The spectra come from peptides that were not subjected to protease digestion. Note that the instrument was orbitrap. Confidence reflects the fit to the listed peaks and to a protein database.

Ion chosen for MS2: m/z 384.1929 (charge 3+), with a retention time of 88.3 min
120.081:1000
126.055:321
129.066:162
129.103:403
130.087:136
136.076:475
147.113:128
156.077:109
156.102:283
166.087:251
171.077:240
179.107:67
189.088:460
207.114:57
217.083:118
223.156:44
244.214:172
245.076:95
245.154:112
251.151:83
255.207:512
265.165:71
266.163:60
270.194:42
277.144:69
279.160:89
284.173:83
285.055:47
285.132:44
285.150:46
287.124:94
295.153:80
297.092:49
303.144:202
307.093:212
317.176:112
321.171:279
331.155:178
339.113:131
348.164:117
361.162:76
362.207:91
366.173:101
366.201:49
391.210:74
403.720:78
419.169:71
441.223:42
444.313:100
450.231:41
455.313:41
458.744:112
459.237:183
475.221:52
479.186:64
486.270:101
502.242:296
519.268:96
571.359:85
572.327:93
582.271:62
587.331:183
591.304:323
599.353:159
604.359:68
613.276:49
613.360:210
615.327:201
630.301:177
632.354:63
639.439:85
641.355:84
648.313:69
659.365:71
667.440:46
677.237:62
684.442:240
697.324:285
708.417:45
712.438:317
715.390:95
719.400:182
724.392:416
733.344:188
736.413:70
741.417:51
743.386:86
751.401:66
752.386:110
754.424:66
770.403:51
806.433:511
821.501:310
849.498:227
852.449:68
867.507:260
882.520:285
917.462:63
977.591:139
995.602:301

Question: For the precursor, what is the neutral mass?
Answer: M = (m/z − 1.00728) × 3 = 1149.557 Da.

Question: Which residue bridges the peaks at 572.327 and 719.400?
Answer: It works out to 147.073, which fits phenylalanine (F) (residue mass 147.068).

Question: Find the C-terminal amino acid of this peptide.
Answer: Phenylalanine, i.e. F.

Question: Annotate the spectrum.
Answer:
166.087 y1
303.144 y2
572.327 y4
719.400 y5
806.433 y6
403.720 y6²⁺
217.083 b2
917.462 y7-NH3
458.744 y7-H2O²⁺
459.237 y7-NH3²⁺
189.088 a2
391.210 int(SFR)
519.268 int(QSFR)
120.081 F immonium

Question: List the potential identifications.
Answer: SEQSFRIHF, 0.99

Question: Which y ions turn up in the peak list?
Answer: y1, y2, y4, y5 and y6.

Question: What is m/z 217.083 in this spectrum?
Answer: m/z 217.083 corresponds to b2, i.e. the first 2 residues (SE), charge 1+.